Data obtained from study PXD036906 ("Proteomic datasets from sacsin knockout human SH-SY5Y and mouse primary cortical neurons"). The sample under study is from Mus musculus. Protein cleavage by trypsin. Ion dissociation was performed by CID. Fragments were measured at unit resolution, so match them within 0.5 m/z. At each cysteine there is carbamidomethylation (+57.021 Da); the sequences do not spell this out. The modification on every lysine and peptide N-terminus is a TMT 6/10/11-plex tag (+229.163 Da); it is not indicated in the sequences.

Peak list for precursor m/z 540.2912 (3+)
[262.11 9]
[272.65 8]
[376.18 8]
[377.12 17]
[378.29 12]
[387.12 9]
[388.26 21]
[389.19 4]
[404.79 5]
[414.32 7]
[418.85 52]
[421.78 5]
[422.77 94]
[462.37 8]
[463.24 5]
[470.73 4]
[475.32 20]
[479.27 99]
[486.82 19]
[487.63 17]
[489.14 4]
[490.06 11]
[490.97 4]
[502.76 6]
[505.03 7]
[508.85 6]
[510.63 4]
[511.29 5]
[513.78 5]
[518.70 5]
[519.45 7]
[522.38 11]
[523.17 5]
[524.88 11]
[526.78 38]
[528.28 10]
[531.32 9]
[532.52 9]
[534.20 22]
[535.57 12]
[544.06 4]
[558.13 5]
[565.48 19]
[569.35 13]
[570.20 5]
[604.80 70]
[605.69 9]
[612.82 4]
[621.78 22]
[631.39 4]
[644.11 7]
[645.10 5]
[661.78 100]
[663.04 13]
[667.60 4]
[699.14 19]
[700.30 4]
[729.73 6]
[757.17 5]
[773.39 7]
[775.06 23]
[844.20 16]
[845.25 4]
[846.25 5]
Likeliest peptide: SQLSQALN[+0.9840]GLSDR [very likely, 90%]
Precursor error: -0.5 ppm
Explained intensity: 38%
Backbone bonds with an ion: 6 of 12
Measured neutral mass: 1617.852 Da
Residues whose order the peaks leave open: S1-L3, S4-Q5, N8-G9, S11-R13
Explained peaks: 377.12 y3; 490.06 y4; 775.06 y7; 388.26 y7(2+); 846.25 y8; 531.32 y10(2+); 558.13 b3; 773.39 b5; 844.20 b6; 422.77 b6(2+); 479.27 b7(2+); 565.48 b9(2+); 621.78 b10(2+); 534.20 parent-H2O(3+); 490.97 y4 13C; 845.25 b6 13C